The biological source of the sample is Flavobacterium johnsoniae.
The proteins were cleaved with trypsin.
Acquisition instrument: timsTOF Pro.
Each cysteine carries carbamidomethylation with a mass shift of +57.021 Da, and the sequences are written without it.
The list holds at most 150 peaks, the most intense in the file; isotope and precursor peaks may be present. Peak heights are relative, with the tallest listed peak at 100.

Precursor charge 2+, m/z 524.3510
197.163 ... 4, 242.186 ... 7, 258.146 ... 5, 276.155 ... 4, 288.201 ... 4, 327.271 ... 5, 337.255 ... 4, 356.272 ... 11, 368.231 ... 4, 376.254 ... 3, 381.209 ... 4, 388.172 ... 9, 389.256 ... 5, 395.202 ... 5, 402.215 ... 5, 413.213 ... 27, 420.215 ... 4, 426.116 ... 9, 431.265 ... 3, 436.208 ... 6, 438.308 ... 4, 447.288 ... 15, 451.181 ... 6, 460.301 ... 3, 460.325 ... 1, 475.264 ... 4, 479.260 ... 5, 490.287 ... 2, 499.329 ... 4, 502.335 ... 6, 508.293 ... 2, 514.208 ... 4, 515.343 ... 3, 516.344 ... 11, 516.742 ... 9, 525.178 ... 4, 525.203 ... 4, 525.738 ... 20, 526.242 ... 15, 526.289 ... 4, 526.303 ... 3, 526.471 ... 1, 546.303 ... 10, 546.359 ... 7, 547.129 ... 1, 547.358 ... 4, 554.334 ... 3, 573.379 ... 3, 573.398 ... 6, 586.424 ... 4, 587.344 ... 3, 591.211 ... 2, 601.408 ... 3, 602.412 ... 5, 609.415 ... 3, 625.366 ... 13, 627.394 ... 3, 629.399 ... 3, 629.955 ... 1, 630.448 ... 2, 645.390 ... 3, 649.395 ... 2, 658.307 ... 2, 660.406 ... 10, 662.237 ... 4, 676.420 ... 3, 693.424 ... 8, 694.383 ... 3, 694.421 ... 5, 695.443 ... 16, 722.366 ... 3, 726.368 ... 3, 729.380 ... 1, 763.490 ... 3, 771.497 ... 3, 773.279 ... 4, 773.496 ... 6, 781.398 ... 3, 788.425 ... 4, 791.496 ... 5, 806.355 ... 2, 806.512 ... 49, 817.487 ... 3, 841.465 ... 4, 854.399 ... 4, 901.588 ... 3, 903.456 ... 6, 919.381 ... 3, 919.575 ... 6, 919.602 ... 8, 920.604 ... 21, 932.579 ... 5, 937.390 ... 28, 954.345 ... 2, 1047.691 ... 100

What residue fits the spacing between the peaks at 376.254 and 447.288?
gap=71.034; residue=alanine (A); residue mass=71.037

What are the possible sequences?
KILFVATKK, secure, 99%

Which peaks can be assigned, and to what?
376.254  y3
447.288  y4
546.359  y5
693.424  y6
806.512  y7
919.602  y8
460.301  y8²⁺
242.186  b2
502.335  b4
601.408  b5
773.496  b7
901.588  b8
337.255  b3-H2O
327.271  a3
515.343  precursor-H2O²⁺
1047.691  precursor
431.265  LFVA internal
547.358  y5 isotope